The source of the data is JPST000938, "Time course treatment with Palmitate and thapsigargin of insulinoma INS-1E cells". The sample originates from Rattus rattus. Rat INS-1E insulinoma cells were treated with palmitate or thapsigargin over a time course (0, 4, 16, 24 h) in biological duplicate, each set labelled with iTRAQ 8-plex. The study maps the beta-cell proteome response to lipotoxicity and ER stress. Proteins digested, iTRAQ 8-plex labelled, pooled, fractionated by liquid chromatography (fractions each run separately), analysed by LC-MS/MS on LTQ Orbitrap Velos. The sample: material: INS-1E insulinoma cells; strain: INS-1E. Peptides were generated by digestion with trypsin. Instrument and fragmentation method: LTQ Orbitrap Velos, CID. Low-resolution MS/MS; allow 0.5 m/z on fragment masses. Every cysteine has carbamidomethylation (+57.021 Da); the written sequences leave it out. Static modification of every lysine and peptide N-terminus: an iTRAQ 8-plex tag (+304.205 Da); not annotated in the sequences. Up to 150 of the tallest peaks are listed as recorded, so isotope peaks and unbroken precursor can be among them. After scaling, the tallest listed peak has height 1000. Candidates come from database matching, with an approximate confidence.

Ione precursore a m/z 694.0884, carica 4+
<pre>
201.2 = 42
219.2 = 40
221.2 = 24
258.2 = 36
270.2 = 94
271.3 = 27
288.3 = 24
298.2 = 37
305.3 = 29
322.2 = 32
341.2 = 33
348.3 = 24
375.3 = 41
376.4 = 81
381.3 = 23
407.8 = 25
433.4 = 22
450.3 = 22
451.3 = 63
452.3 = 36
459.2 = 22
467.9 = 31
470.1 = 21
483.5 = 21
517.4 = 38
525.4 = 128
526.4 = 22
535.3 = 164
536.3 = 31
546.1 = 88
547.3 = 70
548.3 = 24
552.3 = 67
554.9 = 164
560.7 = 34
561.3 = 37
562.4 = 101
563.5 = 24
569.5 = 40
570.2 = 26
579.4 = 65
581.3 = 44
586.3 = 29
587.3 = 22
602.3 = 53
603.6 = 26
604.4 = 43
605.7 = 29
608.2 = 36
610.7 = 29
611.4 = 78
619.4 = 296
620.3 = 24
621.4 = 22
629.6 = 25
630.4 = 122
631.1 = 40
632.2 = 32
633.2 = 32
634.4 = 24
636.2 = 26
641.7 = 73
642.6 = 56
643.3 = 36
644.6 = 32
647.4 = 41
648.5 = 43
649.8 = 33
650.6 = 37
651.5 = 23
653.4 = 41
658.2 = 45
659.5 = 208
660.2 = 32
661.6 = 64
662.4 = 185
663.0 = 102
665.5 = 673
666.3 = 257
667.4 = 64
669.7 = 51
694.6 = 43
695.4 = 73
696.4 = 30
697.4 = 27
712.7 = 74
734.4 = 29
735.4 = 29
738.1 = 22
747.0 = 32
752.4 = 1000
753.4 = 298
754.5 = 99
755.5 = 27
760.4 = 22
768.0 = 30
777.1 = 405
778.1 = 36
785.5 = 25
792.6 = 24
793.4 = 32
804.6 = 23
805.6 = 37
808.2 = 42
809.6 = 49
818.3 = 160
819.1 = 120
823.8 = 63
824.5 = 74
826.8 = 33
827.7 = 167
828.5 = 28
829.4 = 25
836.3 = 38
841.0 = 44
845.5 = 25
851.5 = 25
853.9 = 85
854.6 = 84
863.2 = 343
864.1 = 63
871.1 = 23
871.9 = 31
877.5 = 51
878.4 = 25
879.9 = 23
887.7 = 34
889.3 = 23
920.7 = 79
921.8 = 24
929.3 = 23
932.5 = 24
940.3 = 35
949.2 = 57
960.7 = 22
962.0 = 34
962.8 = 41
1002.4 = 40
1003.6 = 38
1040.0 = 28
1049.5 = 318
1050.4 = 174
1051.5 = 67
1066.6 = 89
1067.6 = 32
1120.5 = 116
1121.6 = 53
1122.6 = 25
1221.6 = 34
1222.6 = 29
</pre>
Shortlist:
1) AGNEKEEGETADT[Dehydrated]VGCCSLR, fair
2) AGNEKEEGETAD[Dehydrated]TVGCCSLR, speculative
3) AGNEKEEGET[Dehydrated]ADTVGCCSLR, speculative
The peaks do not settle the modification site.
Neutral mass: 2772.324 Da
Peak identities (top candidate): {"270.2": "y2-18", "288.3": "y2", "375.3": "y3", "376.4": "b1", "433.4": "b2", "525.4": "y9^2", "535.3": "y4", "536.3": "y4+i", "554.9": "b5^2", "619.4": "b6^2", "752.4": "y6", "753.4": "y6+i", "777.1": "b9^2", "827.7": "b10^2", "851.5": "y7", "853.9": "b11-18^2", "863.2": "b11^2", "1049.5": "y9", "1050.4": "y9+i", "1120.5": "y10", "1121.6": "y10+i", "1221.6": "y11", "1222.6": "y11+i"}